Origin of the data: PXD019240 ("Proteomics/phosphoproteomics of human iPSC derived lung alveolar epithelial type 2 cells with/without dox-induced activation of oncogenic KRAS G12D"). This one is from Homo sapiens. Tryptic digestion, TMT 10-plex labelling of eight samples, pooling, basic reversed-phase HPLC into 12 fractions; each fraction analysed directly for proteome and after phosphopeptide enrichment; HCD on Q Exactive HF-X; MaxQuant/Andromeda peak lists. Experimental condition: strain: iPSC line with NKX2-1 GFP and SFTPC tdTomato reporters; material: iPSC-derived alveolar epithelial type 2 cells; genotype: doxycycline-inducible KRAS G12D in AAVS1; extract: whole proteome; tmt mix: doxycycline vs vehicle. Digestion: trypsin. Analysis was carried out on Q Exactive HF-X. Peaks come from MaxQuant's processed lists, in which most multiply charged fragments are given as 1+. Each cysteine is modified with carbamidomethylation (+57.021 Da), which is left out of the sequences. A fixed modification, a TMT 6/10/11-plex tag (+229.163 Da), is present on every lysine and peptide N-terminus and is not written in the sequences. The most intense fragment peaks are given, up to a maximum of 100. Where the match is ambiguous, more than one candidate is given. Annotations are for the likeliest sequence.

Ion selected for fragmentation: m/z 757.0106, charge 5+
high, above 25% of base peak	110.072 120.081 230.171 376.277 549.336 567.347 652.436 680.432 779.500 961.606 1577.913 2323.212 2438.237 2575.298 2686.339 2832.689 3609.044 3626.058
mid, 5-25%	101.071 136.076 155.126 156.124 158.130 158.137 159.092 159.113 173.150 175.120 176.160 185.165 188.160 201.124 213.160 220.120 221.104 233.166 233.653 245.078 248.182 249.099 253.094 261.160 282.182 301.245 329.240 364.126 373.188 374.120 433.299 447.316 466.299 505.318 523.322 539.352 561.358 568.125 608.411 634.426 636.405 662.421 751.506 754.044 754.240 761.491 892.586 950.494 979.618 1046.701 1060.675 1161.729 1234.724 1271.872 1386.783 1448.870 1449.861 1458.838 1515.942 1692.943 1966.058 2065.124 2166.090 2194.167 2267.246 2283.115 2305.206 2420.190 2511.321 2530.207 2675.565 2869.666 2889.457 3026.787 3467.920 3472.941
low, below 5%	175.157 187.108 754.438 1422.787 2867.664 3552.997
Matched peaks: y1 376.277, y2 505.318, y5 1046.701, y6 1161.729, y8 1448.870, y9 1577.913, y10 1692.943, y12 1966.058, y13 2065.124, y14 2194.167, y15 2323.212, y16 2438.237, y17 2575.298, y20 2889.457, b1 329.240, b2 466.299, b2++ 233.653, b3 567.347, b4 680.432, b5 779.500, b6 892.586, b7 979.618, b11 1458.838, y15-H2O 2305.206, y18-NH3 2686.339, b3-H2O 549.336, b4-H2O 662.421, b5-H2O 761.491, b7-H2O 961.606, b8-H2O 1060.675, a1 301.245, a3 539.352, a4 652.436, a5 751.506, int(SV-CO) 159.113, int(IV-CO) 185.165, int(SV) 187.108, int(IS) 201.124, int(IV) 213.160, int(DE) 245.078, int(HD) 253.094, int(DEE) 374.120, imm Q 101.071, imm H 110.072, intact tag 230.171, y8 13C 1449.861
Best candidate: VHTIVISVQHDEEVCLDEMRDALKEK (confidence 0.99)
Elemental formula: C155[13C]12H277N40[15N]3O51S2
Theoretical neutral mass: 3780.0159 Da
Mass error: +0.2 ppm
Intensity explained: 66%
Cleavages seen: 20 of 25
Protein match: S-adenosylmethionine synthase isoform type-2 (MAT2A, P31153)
Protein's organism: Homo sapiens
Neutral mass: 3780.017 Da
Residues whose order the peaks leave open: V8-Q9, C15-L16, M19-R20, A22-K24